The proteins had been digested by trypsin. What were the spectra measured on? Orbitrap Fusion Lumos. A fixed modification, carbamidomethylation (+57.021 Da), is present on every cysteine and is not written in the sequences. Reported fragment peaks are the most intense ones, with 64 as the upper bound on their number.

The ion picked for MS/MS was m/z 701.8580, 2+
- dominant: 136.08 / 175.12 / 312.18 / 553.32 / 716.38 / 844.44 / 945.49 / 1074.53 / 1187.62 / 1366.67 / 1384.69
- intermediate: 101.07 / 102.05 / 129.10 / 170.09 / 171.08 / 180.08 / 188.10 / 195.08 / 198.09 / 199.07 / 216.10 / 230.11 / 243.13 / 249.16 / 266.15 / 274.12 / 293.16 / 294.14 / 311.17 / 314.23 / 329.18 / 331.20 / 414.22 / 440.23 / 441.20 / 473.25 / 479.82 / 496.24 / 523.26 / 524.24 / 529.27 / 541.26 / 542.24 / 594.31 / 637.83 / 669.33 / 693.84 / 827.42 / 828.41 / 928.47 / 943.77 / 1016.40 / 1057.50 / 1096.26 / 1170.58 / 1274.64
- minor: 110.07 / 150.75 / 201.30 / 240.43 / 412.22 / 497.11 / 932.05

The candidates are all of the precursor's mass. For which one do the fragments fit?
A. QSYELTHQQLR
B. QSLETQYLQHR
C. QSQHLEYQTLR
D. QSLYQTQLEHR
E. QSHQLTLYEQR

(B)
The b and y ion matches total 6 for A, 15 for B, 6 for C, 9 for D and 6 for E.

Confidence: very strong
Assigned peaks: 175.12 y1, 312.18 y2, 440.23 y3, 553.32 y4, 716.38 y5, 844.44 y6, 945.49 y7, 473.25 y7 2+, 1074.53 y8, 1187.62 y9, 594.31 y9 2+, 1274.64 y10, 637.83 y10 2+, 216.10 b2, 329.18 b3, 827.42 y6-NH3, 414.22 y6-NH3 2+, 928.47 y7-NH3, 1057.50 y8-NH3, 1170.58 y9-NH3, 198.09 b2-H2O, 199.07 b2-NH3, 311.17 b3-H2O, 441.20 b4-NH3, 541.26 b5-H2O, 542.24 b5-NH3, 101.07 a1, 188.10 a2, 230.11 int(TQ), 243.13 int(LE), 102.05 immonium E, 110.07 immonium H, 136.08 immonium Y